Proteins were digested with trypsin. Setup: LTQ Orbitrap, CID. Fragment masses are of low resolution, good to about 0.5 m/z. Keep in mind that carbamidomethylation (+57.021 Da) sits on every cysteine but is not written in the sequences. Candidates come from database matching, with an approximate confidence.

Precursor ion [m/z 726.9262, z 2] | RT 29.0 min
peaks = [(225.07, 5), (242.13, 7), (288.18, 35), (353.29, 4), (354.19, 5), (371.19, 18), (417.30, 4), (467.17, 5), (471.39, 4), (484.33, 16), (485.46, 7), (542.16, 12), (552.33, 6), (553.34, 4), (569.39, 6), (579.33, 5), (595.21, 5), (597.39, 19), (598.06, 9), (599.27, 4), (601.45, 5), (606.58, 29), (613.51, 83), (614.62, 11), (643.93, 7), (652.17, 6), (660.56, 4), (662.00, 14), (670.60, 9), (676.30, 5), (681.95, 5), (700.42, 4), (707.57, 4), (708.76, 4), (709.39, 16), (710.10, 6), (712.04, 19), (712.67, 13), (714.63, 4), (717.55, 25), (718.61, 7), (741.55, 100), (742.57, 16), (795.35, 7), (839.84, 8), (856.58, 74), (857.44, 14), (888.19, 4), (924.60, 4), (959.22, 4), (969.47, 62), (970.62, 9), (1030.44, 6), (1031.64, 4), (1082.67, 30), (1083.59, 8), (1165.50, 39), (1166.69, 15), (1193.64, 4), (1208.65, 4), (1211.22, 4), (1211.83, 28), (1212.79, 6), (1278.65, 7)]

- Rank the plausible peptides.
  LQELLDKPVELR
Estimated probability: 0.99

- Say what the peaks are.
  288.18 (y2), 417.30 (y3), 613.51 (y5), 741.55 (y6), 856.58 (y7), 969.47 (y8), 1082.67 (y9), 542.16 (y9^2+), 1211.83 (y10), 606.58 (y10^2+), 670.60 (y11^2+), 242.13 (b2), 371.19 (b3), 484.33 (b4), 597.39 (b5), 1165.50 (b10), 1278.65 (b11), 1193.64 (y10-H2O), 225.07 (b2-NH3), 353.29 (b3-H2O), 354.19 (b3-NH3), 467.17 (b4-NH3), 579.33 (b5-H2O), 569.39 (a5), 614.62 (y5 iso1), 742.57 (y6 iso1), 857.44 (y7 iso1), 970.62 (y8 iso1), 1083.59 (y9 iso1), 1166.69 (b10 iso1), 1212.79 (y10 iso1)

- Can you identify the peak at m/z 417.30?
  At m/z 417.30: y3, corresponding to the last 3 residues (ELR), charge 1+.

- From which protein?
  Ion-translocating oxidoreductase complex subunit C (rsxC, A0ABY6HF25, Acetobacterium wieringae), residues 191 to 202 (shared; other genes: 1).

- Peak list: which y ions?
  y2, y3, y5, y6, y7, y8, y9, y10 and y11.

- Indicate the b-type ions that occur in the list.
  b2, b3, b4, b5, b10 and b11.